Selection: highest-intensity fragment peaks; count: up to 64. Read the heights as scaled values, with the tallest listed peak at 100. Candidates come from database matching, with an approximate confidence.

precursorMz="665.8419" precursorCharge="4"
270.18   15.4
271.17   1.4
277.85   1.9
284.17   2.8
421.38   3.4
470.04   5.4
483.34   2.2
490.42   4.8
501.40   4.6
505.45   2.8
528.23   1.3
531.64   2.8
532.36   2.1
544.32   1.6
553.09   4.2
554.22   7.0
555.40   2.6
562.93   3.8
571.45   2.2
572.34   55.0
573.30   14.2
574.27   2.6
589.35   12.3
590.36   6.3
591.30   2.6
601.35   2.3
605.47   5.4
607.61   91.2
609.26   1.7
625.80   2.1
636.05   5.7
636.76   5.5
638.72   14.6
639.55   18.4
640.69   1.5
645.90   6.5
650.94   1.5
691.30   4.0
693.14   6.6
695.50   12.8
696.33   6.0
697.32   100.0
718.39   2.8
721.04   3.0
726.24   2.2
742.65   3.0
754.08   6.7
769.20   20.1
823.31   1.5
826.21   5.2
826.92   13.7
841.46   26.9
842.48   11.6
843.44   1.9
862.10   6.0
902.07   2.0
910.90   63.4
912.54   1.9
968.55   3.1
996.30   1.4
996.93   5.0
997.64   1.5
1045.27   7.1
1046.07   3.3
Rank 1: (tmt)-VATAPGDPADFLVN(deam)GLEQHHWR (70%) or (tmt)-VATAPGDPADFLVNGLEQ(deam)HHWR (20%)
Protein: Nudix hydrolase domain-containing protein (PAPYR_6204, A0ABQ8UFN4)
Location: 250-271
Peak annotations (best match):
270.18   15.4 [none]
271.17   1.4 [none]
277.85   1.9 [none]
284.17   2.8 [none]
421.38   3.4 [none]
470.04   5.4 [none]
483.34   2.2 [b3-H2O]
490.42   4.8 [none]
501.40   4.6 [b3]
505.45   2.8 [none]
528.23   1.3 [none]
531.64   2.8 [none]
532.36   2.1 [none]
544.32   1.6 [none]
553.09   4.2 [none]
554.22   7.0 [none]
555.40   2.6 [none]
562.93   3.8 [none]
571.45   2.2 [none]
572.34   55.0 [b4]
573.30   14.2 [b4 M+1]
574.27   2.6 [none]
589.35   12.3 [y9²⁺]
590.36   6.3 [none]
591.30   2.6 [none]
601.35   2.3 [none]
605.47   5.4 [none]
607.61   91.2 [y15³⁺]
609.26   1.7 [none]
625.80   2.1 [none]
636.05   5.7 [none]
636.76   5.5 [none]
638.72   14.6 [y10²⁺]
639.55   18.4 [none]
640.69   1.5 [none]
645.90   6.5 [none]
650.94   1.5 [none]
691.30   4.0 [none]
693.14   6.6 [none]
695.50   12.8 [y11²⁺]
696.33   6.0 [none]
697.32   100.0 [y18³⁺]
718.39   2.8 [none]
721.04   3.0 [none]
726.24   2.2 [none]
742.65   3.0 [none]
754.08   6.7 [none]
769.20   20.1 [y12²⁺]
823.31   1.5 [none]
826.21   5.2 [none]
826.92   13.7 [none]
841.46   26.9 [b7]
842.48   11.6 [b7 M+1]
843.44   1.9 [none]
862.10   6.0 [y14²⁺]
902.07   2.0 [none]
910.90   63.4 [y15²⁺]
912.54   1.9 [none]
968.55   3.1 [none]
996.30   1.4 [none]
996.93   5.0 [none]
997.64   1.5 [none]
1045.27   7.1 [none]
1046.07   3.3 [none]

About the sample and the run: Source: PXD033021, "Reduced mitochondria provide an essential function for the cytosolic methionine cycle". The sample was sourced from Paratrimastix pyriformis. Sample conditions: material: cells; tmt channels: differential centrifugation subcellular fractions (LOPIT). The digest was prepared with trypsin. Spectra from Orbitrap Fusion, fragmentation method CID. Expect fragment mass errors of up to 0.5 m/z.